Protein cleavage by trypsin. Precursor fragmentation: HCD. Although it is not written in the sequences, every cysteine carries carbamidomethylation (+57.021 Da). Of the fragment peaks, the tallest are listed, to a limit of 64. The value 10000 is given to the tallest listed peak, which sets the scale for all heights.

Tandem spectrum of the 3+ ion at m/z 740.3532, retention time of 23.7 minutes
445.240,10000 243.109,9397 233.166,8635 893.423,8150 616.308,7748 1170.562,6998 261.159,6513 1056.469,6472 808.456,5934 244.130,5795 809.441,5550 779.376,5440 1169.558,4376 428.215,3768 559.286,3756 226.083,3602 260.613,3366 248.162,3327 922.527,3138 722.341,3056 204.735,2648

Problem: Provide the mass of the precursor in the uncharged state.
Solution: It is 2218.038 Da, since (m/z − 1.00728) × 3 gives that value.

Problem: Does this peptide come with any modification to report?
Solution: No, there is none to report.

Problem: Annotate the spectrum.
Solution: 261.159 y2 +NK | 445.240 y4 +PS | 559.286 y5 +N | 616.308 y6 +G | 779.376 y7 +Y | 893.423 y8 +N | 1056.469 y9 +Y | 1169.558 y10 +L | 243.109 b2 +NQ | 244.130 y2-NH3 | 428.215 y4-NH3 | 226.083 b2-NH3

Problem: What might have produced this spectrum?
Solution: NQNTSYDKVLYNYGNPSNK (prob. 0.99)

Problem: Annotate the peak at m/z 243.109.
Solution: m/z 243.109 corresponds to b2, i.e. the first 2 residues (NQ), charge 1+.

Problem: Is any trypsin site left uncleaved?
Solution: 1, namely after K8.